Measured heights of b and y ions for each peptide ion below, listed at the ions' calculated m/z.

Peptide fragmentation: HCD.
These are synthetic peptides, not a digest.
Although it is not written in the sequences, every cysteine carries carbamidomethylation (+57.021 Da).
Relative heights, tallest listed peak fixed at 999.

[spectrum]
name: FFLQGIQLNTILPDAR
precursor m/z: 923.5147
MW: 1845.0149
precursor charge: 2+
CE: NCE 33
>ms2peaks
175.119:101 "y1"
246.156:999 "y2"
295.144:547 "b2"
361.183:37 "y3"
408.228:106 "b3"
458.236:621 "y4"
536.287:38 "b4"
571.320:324 "y5"
593.308:74 "b5"
684.404:105 "y6"
706.392:46 "b6"
785.452:151 "y7"
834.451:31 "b7"
899.495:379 "y8"
947.535:27 "b8"
1012.579:364 "y9"
1061.578:3 "b9"
1140.637:600 "y10"
1162.625:8 "b10"
1253.721:143 "y11"
1275.710:6 "b11"
1310.743:600 "y12"
1438.801:153 "y13"
1551.885:63 "y14"

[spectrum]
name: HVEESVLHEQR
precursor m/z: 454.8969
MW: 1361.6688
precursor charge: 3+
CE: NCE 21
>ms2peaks
237.135:400 "b2"
285.143:400 "y4++"
303.178:200 "y2"
341.685:200 "y5++"
432.220:400 "y3"
466.235:200 "b8++"
530.757:400 "b9++"
563.778:999 "y9++"
569.279:799 "y4"
613.312:599 "y10++"
681.320:400 "b6"
682.363:200 "y5"
794.404:200 "b7"

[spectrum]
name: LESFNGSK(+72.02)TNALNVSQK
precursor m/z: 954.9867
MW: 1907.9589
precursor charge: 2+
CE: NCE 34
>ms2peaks
147.113:258 "y1"
243.134:522 "b2"
275.171:173 "y2"
330.166:410 "b3"
362.203:999 "y3"
461.272:260 "y4"
575.315:655 "y5"
688.399:373 "y6"
759.436:245 "y7"
873.479:313 "y8"
974.527:889 "y9"
1174.643:339 "y10"
1261.675:154 "y11"
1318.696:523 "y12"
1432.739:318 "y13"
1666.839:79 "y15"